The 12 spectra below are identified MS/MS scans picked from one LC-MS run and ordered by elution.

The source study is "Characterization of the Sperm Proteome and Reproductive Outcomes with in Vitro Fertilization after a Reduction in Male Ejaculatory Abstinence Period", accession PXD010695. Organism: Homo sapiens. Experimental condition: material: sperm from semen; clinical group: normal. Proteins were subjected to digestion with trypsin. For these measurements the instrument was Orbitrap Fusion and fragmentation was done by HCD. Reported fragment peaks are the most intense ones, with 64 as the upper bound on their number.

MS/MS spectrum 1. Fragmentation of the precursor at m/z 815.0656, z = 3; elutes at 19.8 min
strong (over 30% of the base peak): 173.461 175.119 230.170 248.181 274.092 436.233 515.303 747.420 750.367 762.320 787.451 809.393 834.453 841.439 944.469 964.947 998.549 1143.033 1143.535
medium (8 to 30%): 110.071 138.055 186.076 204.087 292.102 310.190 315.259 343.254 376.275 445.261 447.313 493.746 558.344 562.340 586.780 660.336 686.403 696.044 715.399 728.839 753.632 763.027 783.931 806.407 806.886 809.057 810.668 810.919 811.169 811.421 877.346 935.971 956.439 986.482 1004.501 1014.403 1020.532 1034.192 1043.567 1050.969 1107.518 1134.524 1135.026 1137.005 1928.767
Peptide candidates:
#1 (tmt)-IGDQWDK(tmt)QHDMGHMMR [0.90]
Molecular formula: C98[13C]8H165N29[15N]2O29S3
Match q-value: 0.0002
Taxon: Homo sapiens
Residues the ladder does not order: G2-D3, Q4-D6, K7-Q8, M11-M15
Ion assignments: 110.071: imm H, 175.119: y1, 230.170: cleaved tag, 315.259: a1, 343.254: b1, 515.303: b3, 715.399: b8^2+, 750.367: y10^2+, 762.320: y6, 783.931: b9^2+, 809.057: precursor-H2O^3+, 809.393: precursor-NH3^3+, 841.439: b10^2+, 877.346: y7, 944.469: b6, 956.439: y13-NH3^2+, 964.947: y13^2+, 1014.403: y8, 1050.969: y15^2+

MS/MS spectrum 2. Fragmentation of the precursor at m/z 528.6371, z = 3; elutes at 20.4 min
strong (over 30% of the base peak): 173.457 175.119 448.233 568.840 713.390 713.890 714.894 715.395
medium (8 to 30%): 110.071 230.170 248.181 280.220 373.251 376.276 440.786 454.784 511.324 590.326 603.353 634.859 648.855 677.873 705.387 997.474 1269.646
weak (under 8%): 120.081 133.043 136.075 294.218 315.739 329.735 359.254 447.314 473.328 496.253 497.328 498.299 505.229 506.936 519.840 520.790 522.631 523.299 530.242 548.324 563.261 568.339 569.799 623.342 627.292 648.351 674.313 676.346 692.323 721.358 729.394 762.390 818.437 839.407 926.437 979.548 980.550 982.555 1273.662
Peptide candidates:
#1 (tmt)-K(tmt)ASYLDC(cam)IR [0.99]
Molecular formula: C64[13C]8H120N16[15N]2O19S
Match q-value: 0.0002
Taxon: Homo sapiens
Residues the ladder does not order: none
Ion assignments: 133.043: imm C(cam), 136.075: imm Y, 175.119: y1, 230.170: cleaved tag, 294.218: b1^2+, 329.735: b2^2+, 373.251: b3^2+, 448.233: y3, 454.784: b4^2+, 511.324: b5^2+, 522.631: precursor-H2O^3+, 563.261: y4, 568.840: b6^2+, 648.855: b7^2+, 676.346: y5, 839.407: y6, 926.437: y7, 997.474: y8

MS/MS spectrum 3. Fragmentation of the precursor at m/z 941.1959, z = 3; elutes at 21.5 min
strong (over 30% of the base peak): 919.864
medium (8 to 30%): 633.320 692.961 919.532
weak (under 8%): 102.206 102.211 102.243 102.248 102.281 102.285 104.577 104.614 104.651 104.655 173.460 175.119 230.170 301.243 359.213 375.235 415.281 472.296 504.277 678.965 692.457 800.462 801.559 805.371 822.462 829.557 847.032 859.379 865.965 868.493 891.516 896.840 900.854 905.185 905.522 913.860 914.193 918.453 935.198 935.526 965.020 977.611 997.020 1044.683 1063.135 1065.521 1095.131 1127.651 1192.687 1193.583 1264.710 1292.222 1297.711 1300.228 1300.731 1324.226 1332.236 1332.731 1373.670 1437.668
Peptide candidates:
#1 (tmt)-ELK(tmt)PTK(tmt)PM(ox)QFLGDEETVR [0.99]
Molecular formula: C117[13C]12H212N27[15N]3O37S
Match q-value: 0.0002
Taxon: Homo sapiens
Residues the ladder does not order: P4-K6, P7-M8, G12-D13, T16-V17
Ion assignments: 175.119: y1, 230.170: cleaved tag, 359.213: b1, 375.235: y3, 415.281: b3^2+, 472.296: b2, 504.277: y4, 633.320: y5, 692.961: b6^2+, 801.559: a3, 805.371: y7, 829.557: b3, 918.453: y8, 919.864: precursor-CH4SO^3+, 935.198: precursor-H2O^3+, 935.526: precursor-NH3^3+, 965.020: y15-CH4SO^2+, 997.020: y15^2+, 1065.521: y9, 1095.131: b13^2+, 1193.583: y10, 1324.226: b17^2+, 1373.670: y12-CH4SO, 1437.668: y12

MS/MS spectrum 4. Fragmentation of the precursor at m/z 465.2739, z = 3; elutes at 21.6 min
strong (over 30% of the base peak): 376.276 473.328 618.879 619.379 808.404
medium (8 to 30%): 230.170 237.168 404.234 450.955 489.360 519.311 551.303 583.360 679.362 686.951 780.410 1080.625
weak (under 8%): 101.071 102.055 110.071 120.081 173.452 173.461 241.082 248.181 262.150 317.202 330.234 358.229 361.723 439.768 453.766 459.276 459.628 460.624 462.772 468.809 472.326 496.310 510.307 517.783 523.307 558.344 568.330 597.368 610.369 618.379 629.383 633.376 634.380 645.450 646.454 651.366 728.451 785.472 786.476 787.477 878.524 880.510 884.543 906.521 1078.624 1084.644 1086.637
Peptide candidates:
#1 (tmt)-SSFQEIPK(tmt) [0.99]
Molecular formula: C58[13C]8H106N12[15N]2O18
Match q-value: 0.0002
Taxon: Homo sapiens
Residues the ladder does not order: none
Ion assignments: 101.071: imm Q, 102.055: imm E, 120.081: imm F, 230.170: cleaved tag, 237.168: y2^2+, 317.202: b1, 358.229: y4^2+, 376.276: y1, 404.234: b2, 473.328: y2, 523.307: a3, 551.303: b3, 651.366: a4, 679.362: b4, 780.410: a5, 808.404: b5

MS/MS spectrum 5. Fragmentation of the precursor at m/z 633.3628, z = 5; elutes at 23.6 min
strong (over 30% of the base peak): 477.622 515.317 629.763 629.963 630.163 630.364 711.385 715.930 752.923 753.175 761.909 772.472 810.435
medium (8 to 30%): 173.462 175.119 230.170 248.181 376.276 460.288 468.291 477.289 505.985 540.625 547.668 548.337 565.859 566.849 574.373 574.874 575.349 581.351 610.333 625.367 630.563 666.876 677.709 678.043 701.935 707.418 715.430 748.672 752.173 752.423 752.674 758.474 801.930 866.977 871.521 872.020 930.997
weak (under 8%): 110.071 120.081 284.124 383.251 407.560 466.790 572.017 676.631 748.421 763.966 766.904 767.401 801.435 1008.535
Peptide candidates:
#1 (tmt)-RYAGLK(tmt)PGELPTC(cam)ESLK(tmt)DTIAR [0.90]
Molecular formula: C131[13C]12H239N34[15N]3O40S
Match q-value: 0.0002
Taxon: Homo sapiens
Residues the ladder does not order: R1-K6, P7-E9, C13-E14, S15-L16, K17-D18, T19-A21
Ion assignments: 175.119: y1, 230.170: cleaved tag, 284.124: int. PGE, 383.251: b6^3+, 460.288: y4, 466.790: y6^2+, 477.622: b9^3+, 515.317: b10^3+, 540.625: y12^3+, 547.668: b11^3+, 565.859: b6-NH3^2+, 566.849: y8^2+, 574.373: b6^2+, 574.874: b6^2+ M+1, 581.351: b12^3+, 629.763: precursor-H2O^5+, 629.963: precursor-NH3^5+, 630.163: precursor-NH3^5+ M+1, 630.364: precursor-NH3^5+ M+2, 630.563: precursor-NH3^5+ M+3, 677.709: b14^3+, 678.043: b14^3+ M+1, 707.418: b9-NH3^2+, 711.385: y10^2+, 715.930: b9^2+, 761.909: y11^2+, 763.966: b10-NH3^2+, 772.472: b10^2+, 801.435: y12-H2O^2+, 801.930: y12-H2O^2+ M+1, 810.435: y12^2+, 866.977: y13^2+, 871.521: b12^2+, 872.020: b12^2+ M+1, 1008.535: y16^2+

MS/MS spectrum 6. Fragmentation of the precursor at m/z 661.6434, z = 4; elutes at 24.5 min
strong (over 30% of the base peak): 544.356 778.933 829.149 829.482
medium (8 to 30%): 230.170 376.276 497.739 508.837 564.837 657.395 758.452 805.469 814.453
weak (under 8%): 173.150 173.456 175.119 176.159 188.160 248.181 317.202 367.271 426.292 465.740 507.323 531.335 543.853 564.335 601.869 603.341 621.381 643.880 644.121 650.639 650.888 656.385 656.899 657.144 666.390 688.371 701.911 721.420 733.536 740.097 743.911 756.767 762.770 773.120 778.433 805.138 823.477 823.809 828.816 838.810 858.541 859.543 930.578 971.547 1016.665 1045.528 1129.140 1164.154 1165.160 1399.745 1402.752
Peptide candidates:
#1 (tmt)-PVTEK(tmt)DLAEDAPWK(tmt)K(tmt) [0.99]
Molecular formula: C110[13C]16H203N23[15N]4O33
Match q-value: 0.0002
Taxon: Homo sapiens
Residues the ladder does not order: T3-E4, P12-W13
Ion assignments: 230.170: cleaved tag, 367.271: y2^2+, 376.276: y1, 426.292: b2, 507.323: b5^2+, 508.837: y4^2+, 544.356: y5^2+, 564.837: b6^2+, 601.869: y6^2+, 621.381: b7^2+, 656.385: b4, 656.899: b8^2+, 657.144: precursor-H2O^4+, 657.395: precursor-NH3^4+, 666.390: y7^2+, 701.911: y8^2+, 721.420: b9^2+, 733.536: y2, 740.097: y13^3+, 756.767: b14^3+, 758.452: y9^2+, 773.120: y14^3+, 778.933: b10^2+, 814.453: b11^2+, 1016.665: y4

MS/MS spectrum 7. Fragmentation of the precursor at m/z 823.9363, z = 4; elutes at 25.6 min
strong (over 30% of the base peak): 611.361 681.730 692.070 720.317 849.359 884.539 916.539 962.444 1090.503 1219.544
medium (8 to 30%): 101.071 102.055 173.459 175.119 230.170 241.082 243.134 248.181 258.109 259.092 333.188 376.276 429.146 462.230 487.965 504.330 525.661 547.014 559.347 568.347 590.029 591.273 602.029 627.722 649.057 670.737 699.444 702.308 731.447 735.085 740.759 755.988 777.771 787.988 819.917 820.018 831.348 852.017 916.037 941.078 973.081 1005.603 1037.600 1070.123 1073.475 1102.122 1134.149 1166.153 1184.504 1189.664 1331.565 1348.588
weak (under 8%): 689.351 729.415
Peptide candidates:
#1 (tmt)-K(tmt)K(tmt)M(ox)QQNIQELEEQLEEEESAR [0.99]
Molecular formula: C130[13C]12H237N34[15N]3O49S
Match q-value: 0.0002
Taxon: Homo sapiens
Residues the ladder does not order: K1-N6, S19-A20
Ion assignments: 101.071: imm Q, 102.055: imm E, 175.119: y1, 230.170: cleaved tag, 241.082: int. EE-H2O, 243.134: int. EL, 258.109: int. QE, 259.092: int. EE, 333.188: y3, 462.230: y4, 487.965: b6^3+, 525.661: b7^3+, 568.347: b8^3+, 591.273: y5, 611.361: b9^3+, 649.057: b10^3+, 692.070: b11^3+, 702.308: y6-H2O, 720.317: y6, 731.447: b6^2+, 735.085: b12^3+, 777.771: b13^3+, 787.988: b7^2+, 831.348: y7-H2O, 849.359: y7, 852.017: b8^2+, 916.539: b9^2+, 962.444: y8, 973.081: b10^2+, 1037.600: b11^2+, 1073.475: y9-NH3, 1090.503: y9, 1102.122: b12^2+, 1166.153: b13^2+, 1219.544: y10, 1331.565: y11-NH3, 1348.588: y11

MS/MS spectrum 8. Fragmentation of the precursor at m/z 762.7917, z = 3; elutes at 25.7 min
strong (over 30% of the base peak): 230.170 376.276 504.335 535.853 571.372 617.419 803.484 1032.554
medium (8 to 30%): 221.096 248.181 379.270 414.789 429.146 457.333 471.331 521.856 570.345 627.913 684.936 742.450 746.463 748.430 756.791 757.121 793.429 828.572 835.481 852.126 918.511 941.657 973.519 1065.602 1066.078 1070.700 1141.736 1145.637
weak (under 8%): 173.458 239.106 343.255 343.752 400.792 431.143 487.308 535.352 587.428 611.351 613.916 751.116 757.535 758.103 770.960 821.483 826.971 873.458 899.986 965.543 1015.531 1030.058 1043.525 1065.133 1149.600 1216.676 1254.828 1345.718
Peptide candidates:
#1 (tmt)-K(tmt)VAAIEALNDGELQK(tmt) [0.99]
Molecular formula: C93[13C]12H179N22[15N]3O30
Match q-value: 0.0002
Residues the ladder does not order: none
Ion assignments: 230.170: cleaved tag, 343.752: b2^2+, 376.276: y1, 379.270: b3^2+, 414.789: b4^2+, 471.331: b5^2+, 487.308: y2-NH3, 504.335: y2, 535.853: b6^2+, 571.372: b7^2+, 587.428: b1, 617.419: y3, 627.913: b8^2+, 684.936: b9^2+, 742.450: b10^2+, 746.463: y4, 756.791: precursor-H2O^3+, 757.121: precursor-NH3^3+, 757.535: b3, 770.960: b11^2+, 803.484: y5, 826.971: b12-NH3^2+, 828.572: b4, 835.481: b12^2+, 918.511: y6, 941.657: b5, 1015.531: y7-NH3, 1032.554: y7, 1070.700: b6, 1141.736: b7, 1145.637: y8, 1216.676: y9, 1254.828: b8, 1345.718: y10

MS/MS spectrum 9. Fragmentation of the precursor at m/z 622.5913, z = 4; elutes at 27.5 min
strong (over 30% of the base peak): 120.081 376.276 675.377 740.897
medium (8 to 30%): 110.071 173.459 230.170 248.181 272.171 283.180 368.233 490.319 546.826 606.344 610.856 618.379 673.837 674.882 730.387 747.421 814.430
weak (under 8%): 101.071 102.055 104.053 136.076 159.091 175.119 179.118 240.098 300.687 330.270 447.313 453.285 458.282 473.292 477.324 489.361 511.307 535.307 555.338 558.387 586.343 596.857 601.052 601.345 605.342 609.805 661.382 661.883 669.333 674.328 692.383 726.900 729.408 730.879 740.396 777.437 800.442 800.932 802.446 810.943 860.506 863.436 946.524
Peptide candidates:
#1 (tmt)-K(tmt)AESFAQEMFIEQNK(tmt) [0.99]
Molecular formula: C103[13C]12H182N23[15N]3O32S
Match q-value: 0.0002
Taxon: Homo sapiens
Residues the ladder does not order: K1-F5
Ion assignments: 101.071: imm Q, 102.055: imm E, 104.053: imm M, 120.081: imm F, 230.170: cleaved tag, 376.276: y1, 473.292: y2-NH3, 490.319: y2, 511.307: b5^2+, 546.826: b6^2+, 601.345: y3-NH3, 610.856: b7^2+, 618.379: y3, 675.377: b8^2+, 729.408: y4-H2O, 730.387: y4-NH3, 740.897: b9^2+, 747.421: y4, 814.430: b10^2+, 860.506: y5

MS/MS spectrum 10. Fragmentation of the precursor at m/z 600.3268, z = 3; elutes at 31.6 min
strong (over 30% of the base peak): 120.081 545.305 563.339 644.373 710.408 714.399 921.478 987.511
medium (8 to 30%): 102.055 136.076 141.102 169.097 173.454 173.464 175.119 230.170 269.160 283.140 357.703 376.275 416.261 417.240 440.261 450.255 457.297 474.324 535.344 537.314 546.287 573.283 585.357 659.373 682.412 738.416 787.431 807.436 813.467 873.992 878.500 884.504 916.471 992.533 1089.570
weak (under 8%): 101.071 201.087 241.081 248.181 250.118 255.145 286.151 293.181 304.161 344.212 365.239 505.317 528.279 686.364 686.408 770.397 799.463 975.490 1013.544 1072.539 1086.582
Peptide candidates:
#1 (tmt)-YGLFPANYVELRQ [0.99]
Molecular formula: C82[13C]4H128N19[15N]O22
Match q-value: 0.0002
Taxon: Homo sapiens
Residues the ladder does not order: Y1-G2, P5-A6, L11-Q13
Ion assignments: 101.071: imm Q, 102.055: imm E, 120.081: imm F, 136.076: imm Y, 141.102: int. PA-CO, 169.097: int. PA, 230.170: cleaved tag, 283.140: int. PAN, 286.151: y2-NH3, 365.239: a1, 416.261: y3, 450.255: b2, 528.279: y4-NH3, 535.344: a3, 545.305: y4, 563.339: b3, 644.373: y5, 682.412: a4, 710.408: b4, 807.436: y6, 878.500: b6, 921.478: y7, 975.490: y8-NH3, 992.533: b7, 1072.539: y9-NH3, 1089.570: y9
Likely co-fragmented peptide: (tmt)-DNNLLGK(tmt)FDLTGIPPAPR (4+, m/z 599.85): 175.119: y1, 440.261: y4, 537.314: y5, 573.283: b3, 686.364: b4

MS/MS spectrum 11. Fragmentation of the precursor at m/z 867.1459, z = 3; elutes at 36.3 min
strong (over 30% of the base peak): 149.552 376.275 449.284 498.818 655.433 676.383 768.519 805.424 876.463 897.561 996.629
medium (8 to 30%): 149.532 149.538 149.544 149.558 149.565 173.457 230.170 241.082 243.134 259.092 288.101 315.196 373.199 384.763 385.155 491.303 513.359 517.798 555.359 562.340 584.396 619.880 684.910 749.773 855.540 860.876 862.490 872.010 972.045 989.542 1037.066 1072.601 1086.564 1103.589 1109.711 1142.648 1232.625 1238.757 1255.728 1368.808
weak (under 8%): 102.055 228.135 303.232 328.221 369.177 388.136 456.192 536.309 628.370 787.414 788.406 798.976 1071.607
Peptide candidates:
#1 (tmt)-VAIAALEVLEEENLAENADK(tmt) [0.99]
Molecular formula: C108[13C]8H193N25[15N]2O39
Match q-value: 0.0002
Taxon: Homo sapiens
Residues the ladder does not order: V1-I3
Ion assignments: 102.055: imm E, 228.135: int. NL, 230.170: cleaved tag, 241.082: int. EE-H2O, 243.134: int. LE, 259.092: int. EE, 376.275: y1, 388.136: int. EEE, 491.303: y2, 513.359: b3, 562.340: y3, 584.396: b4, 655.433: b5, 676.383: y4, 768.519: b6, 787.414: y5-H2O, 805.424: y5, 876.463: y6, 897.561: b7, 989.542: y7, 996.629: b8, 1086.564: y8-NH3, 1103.589: y8, 1109.711: b9, 1232.625: y9, 1238.757: b10

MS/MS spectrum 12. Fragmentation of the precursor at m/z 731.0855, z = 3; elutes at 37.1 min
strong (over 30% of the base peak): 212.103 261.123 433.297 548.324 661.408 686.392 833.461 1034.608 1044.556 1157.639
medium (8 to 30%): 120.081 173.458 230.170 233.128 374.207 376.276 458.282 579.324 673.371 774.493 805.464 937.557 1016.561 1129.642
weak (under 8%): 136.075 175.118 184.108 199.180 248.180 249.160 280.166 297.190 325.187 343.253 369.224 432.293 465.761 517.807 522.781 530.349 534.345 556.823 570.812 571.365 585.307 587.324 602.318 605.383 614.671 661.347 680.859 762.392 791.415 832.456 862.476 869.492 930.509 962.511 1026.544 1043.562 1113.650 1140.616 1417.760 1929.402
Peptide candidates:
#1 (tmt)-LDLDFPNLPYLLDGK(tmt) [0.99]
Molecular formula: C98[13C]8H165N19[15N]2O28
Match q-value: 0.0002
Taxon: Homo sapiens
Residues the ladder does not order: none
Ion assignments: 120.081: imm F, 136.075: imm Y, 184.108: int. PN-CO, 212.103: int. PN, 230.170: cleaved tag, 233.128: int. PY-CO, 261.123: int. PY, 325.187: int. PNL, 343.253: b1, 374.207: int. LPY, 376.276: y1, 433.297: y2, 458.282: b2, 517.807: y7^2+, 548.324: y3, 571.365: b3, 585.307: int. PNLPY, 602.318: int. PYLLD, 661.408: y4, 686.392: b4, 774.493: y5, 805.464: a5, 833.461: b5, 930.509: b6, 937.557: y6, 1016.561: a7, 1026.544: b7-H2O, 1034.608: y7, 1044.556: b7, 1129.642: a8, 1140.616: b8-NH3, 1157.639: b8, 1417.760: b10